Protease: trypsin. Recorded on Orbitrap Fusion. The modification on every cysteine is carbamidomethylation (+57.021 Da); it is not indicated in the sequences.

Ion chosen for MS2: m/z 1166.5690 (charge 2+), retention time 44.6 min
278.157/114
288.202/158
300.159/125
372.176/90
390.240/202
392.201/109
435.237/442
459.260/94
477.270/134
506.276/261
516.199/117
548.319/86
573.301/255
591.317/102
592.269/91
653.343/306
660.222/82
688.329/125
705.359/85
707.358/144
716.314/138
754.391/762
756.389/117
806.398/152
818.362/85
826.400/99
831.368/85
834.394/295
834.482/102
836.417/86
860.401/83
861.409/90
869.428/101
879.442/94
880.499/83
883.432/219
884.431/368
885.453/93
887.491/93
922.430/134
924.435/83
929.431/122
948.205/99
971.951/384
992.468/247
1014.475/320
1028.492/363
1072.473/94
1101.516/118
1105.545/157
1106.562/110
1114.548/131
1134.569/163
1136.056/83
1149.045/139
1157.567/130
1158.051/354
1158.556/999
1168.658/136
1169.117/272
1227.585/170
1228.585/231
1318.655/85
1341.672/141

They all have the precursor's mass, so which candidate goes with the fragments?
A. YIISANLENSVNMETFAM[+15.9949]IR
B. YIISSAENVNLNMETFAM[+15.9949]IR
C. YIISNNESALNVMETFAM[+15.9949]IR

Option C: YIISNNESALNVMETFAM[+15.9949]IR. b and y ions that find a matching peak: 14 for A, 12 for B and 18 for C.

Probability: 0.99
Interpreted peaks:
y2: 288.202
y3: 435.237
y4: 506.276
y5: 653.343
y6: 754.391
y7: 883.432
y8: 1014.475
y10: 1227.585
y17(2+): 971.951
y18(2+): 1028.492
b3: 390.240
b4: 477.270
b5: 591.317
b6: 705.359
b7: 834.394
b9: 992.468
b10: 1105.545
b12: 1318.655
b4-H2O: 459.260
b5-H2O: 573.301
b6-NH3: 688.329
a7: 806.398
precursor-CH4SO(2+): 1134.569
precursor-H2O(2+): 1157.567
precursor-NH3(2+): 1158.051
y10 isotope: 1228.585